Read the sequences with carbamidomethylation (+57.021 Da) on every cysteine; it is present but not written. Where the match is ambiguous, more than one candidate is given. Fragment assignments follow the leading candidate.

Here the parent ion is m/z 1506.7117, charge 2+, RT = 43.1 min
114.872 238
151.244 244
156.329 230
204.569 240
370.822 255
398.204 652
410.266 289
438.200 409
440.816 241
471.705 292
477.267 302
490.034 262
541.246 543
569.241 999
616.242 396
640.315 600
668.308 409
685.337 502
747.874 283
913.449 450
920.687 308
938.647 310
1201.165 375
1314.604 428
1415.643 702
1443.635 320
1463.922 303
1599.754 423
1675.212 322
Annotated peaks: 477.267 = y4, 1314.604 = y12, 1415.643 = y13, 1599.754 = y15, 685.337 = b7, 569.241 = b6-NH3, 668.308 = b7-NH3, 398.204 = int(PSNV), 616.242 = int(PGDSMQ)
Shortlist: {"MGPSNVVPGDSMQLAITGGNEEGFFTTQK": 0.60}
Precursor neutral mass: 3011.409 Da

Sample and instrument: Enzymatic digestion was performed using trypsin. The spectra were recorded on Q Exactive.